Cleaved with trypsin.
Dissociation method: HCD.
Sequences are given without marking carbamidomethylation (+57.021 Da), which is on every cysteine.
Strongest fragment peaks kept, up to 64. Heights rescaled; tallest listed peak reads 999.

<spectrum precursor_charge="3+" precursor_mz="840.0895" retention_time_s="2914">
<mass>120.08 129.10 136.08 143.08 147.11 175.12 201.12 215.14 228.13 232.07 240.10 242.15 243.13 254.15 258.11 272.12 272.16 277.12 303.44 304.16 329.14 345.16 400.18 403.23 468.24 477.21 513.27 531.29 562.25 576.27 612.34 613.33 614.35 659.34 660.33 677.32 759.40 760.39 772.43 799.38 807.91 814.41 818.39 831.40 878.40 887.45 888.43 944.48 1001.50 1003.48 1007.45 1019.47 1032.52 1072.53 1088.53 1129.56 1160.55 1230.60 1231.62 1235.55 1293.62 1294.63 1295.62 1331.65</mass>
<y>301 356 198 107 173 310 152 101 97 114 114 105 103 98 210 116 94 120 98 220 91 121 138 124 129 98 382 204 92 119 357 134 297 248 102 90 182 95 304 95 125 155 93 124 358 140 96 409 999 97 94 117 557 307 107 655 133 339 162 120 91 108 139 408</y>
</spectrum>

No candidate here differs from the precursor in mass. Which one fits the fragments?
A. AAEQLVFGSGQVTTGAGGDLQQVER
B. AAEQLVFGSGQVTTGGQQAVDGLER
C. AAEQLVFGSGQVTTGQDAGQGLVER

Chosen: A (AAEQLVFGSGQVTTGAGGDLQQVER). Matches (b and y ions) = 21 for A, 15 for B and 16 for C.

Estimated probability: 0.99
Peak annotations:
  175.12 y1
  304.16 y2
  403.23 y3
  531.29 y4
  659.34 y5
  772.43 y6
  887.45 y7
  944.48 y8
  1001.50 y9
  1072.53 y10
  1129.56 y11
  1230.60 y12
  1331.65 y13
  1003.48 y20++
  143.08 b2
  272.12 b3
  400.18 b4
  513.27 b5
  612.34 b6
  759.40 b7
  1088.53 b11
  201.12 internal VT
  228.13 internal QV
  240.10 internal EQ-H2O
  242.15 internal QL
  258.11 internal EQ
  329.14 internal AEQ
  120.08 immonium F